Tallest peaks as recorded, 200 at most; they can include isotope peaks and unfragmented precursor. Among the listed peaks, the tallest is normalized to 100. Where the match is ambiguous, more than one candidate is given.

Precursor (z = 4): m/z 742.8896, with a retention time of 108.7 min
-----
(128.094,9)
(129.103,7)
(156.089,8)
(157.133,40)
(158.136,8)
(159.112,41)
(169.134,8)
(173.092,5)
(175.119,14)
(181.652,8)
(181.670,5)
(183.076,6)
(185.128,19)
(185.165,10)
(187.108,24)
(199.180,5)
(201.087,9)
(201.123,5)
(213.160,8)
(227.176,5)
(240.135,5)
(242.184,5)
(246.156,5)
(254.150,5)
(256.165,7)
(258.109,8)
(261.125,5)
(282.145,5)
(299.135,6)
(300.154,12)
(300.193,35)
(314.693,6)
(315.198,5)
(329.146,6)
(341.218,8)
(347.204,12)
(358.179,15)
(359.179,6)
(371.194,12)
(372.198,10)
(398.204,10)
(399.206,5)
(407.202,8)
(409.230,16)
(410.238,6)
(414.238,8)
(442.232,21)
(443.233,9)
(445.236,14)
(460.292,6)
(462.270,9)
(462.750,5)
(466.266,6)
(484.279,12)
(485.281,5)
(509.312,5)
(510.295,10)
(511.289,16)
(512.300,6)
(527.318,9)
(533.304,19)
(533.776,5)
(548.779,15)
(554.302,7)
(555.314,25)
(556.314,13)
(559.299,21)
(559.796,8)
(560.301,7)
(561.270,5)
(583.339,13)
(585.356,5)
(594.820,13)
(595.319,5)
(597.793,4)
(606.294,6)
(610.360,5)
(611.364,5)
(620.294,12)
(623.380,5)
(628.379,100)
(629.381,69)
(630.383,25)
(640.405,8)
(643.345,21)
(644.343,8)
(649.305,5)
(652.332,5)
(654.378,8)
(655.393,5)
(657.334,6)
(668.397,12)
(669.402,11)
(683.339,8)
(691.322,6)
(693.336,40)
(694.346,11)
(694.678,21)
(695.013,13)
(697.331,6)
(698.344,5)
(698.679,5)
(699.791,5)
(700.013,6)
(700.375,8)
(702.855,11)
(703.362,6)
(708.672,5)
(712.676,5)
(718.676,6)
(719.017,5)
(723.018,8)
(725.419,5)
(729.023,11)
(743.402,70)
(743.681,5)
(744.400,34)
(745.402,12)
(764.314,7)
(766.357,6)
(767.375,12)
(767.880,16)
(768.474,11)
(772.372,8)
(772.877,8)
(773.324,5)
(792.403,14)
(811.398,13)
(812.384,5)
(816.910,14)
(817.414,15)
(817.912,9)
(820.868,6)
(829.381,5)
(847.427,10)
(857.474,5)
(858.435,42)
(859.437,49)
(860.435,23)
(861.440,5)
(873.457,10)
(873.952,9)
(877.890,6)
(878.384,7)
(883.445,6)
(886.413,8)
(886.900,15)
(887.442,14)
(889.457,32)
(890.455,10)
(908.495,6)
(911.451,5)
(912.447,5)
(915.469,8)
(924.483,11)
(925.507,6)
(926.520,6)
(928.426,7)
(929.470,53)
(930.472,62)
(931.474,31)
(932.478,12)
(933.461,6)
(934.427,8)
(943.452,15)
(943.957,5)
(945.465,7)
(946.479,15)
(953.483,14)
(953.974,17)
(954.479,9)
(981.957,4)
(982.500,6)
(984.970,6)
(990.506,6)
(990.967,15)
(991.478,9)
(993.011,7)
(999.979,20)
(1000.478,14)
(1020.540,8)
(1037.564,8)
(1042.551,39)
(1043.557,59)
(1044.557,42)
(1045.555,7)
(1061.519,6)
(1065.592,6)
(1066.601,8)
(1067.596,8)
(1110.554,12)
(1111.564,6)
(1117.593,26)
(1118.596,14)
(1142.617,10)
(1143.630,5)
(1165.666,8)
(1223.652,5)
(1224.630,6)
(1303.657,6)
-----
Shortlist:
#1 EAVPLM[Oxidation]PVEQLLVETDAPYLTPHPHR	90%
PTMs: oxidation on M6
Elemental formula: C134H210N34O40S
Matched intensity: 14%
Bonds covered: 18 of 25
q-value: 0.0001
Protein match: Uncharacterized metal-dependent hydrolase TatD (tatD, O08343)
Order not shown by the fragments: E1-A2, P4-L5, P7-E9, L20-T21, P22-H23, P24-H25
Annotation: 173.092 is a2, 175.119 is y1, 183.076 is b2-H2O, 201.087 is b2, 282.145 is b3-H2O, 300.154 is b3, 409.230 is y3, 510.295 is b5, 559.299 is y9^2, 559.796 is y9^2 13C, 560.301 is y9^2 13C2, 594.820 is y10^2, 595.319 is y10^2 13C, 643.345 is y5, 644.343 is y5 13C, 652.332 is y11^2, 657.334 is b6, 702.855 is y12^2, 703.362 is y12^2 13C, 767.375 is y13^2, 767.880 is y13^2 13C, 816.910 is y14^2, 817.414 is y14^2 13C, 817.912 is y14^2 13C2, 857.474 is y7, 873.457 is y15^2, 873.952 is y15^2 13C, 982.500 is b9, 1020.540 is y8, 1110.554 is b10, 1111.564 is b10 13C, 1117.593 is y9, 1118.596 is y9 13C, 1223.652 is b11, 1303.657 is y11

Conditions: Taxonomy: Mycobacterium tuberculosis H37Rv. Proteins were proteolysed with trypsin. Spectra were acquired on Orbitrap Eclipse.